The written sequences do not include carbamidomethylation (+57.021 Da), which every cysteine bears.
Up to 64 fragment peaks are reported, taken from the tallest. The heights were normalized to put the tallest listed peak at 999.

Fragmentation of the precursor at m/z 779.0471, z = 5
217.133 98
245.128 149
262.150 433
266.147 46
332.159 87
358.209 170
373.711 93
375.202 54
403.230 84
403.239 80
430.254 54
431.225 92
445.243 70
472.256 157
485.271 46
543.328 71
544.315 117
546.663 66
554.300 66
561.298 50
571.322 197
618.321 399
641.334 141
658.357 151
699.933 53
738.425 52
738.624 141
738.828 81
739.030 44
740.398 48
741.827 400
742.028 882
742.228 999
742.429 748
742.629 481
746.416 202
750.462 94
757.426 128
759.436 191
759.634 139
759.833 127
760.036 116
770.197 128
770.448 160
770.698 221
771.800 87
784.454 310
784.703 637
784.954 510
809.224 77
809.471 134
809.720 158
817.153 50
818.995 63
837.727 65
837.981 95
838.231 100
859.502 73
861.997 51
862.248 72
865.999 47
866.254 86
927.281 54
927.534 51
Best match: VSPFLNVGPGDFLVHHAIALGLHTTVLILIKGAIDSR [0.90]
Mods: none
Formula: C181H292N48O47
Matched intensity: 54%
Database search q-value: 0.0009
Source protein: photosystem I (psaB, D9IXI4)
Residues: 914-950
Order taken from the database: V1-S2, P3-F4, G8-V14, H15-L22, T25-L29, A33-D35, S36-R37
Labelled peaks: 245.128 = y_2-NH3; 262.150 = y_2; 266.147 = b_3-H2O; 332.159 = int. SPF; 373.711 = y_7++; 375.202 = int. FLN; 430.254 = y_8++; 431.225 = b_4; 445.243 = int. SPFL; 472.256 = y_4-H2O; 544.315 = b_5; 561.298 = y_5; 571.322 = int. PFLNV; 618.321 = y_6; 641.334 = b_6-NH3; 658.357 = b_6; 699.933 = y_13++; 740.398 = b_7-NH3; 741.827 = y_35^5; 742.028 = y_35^5 13C; 742.228 = y_35^5 13C2; 742.429 = y_35^5 13C3; 746.416 = y_7; 750.462 = y_14++; 757.426 = b_7; 817.153 = y_23+++; 818.995 = y_15++; 859.502 = y_8

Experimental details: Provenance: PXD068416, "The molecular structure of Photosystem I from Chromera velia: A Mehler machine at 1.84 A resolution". organism=Chromera velia. Cryo-EM structural study of Photosystem I from the alga Chromera velia, which binds superoxide dismutases as subunits. Mass spectrometry of excised gel spots was used to identify proteins and examine N-glycosylation, including PNGase F deglycosylation of PsaS1. Gel spots excised, reduced (TCEP), alkylated (iodoacetamide), trypsin in-gel digestion; part of PsaS1 deglycosylated with PNGase F. EvoSep One, PepSep C18 15 cm, 44 min gradient, timsTOF SCP, DDA-PASEF. Sample conditions: extract: in-gel tryptic digest. Peptides were produced with trypsin as the protease. Mass spectrometer used: timsTOF SCP.